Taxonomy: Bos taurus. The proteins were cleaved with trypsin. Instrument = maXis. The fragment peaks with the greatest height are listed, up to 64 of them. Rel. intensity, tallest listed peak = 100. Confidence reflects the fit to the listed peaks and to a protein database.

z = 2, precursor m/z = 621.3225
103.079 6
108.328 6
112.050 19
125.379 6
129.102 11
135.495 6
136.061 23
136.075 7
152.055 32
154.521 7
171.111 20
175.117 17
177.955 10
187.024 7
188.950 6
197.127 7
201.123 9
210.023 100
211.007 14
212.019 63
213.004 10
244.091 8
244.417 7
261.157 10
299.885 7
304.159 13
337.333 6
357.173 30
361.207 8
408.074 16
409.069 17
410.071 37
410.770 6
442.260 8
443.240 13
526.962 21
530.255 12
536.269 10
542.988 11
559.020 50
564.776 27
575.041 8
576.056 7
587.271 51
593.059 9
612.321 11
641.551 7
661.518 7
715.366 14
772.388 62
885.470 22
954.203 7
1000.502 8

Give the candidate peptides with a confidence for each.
{"LGADIGKGPEER": "99%"}

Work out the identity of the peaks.
175.117: y1 | 304.159: y2 | 530.255: y4 | 587.271: y5 | 715.366: y6 | 772.388: y7 | 885.470: y8 | 443.240: y8^2 | 1000.502: y9 | 536.269: y10^2 | 564.776: y11^2 | 171.111: b2 | 357.173: b4 | 612.321: precursor-H2O^2 | 244.091: int. GAD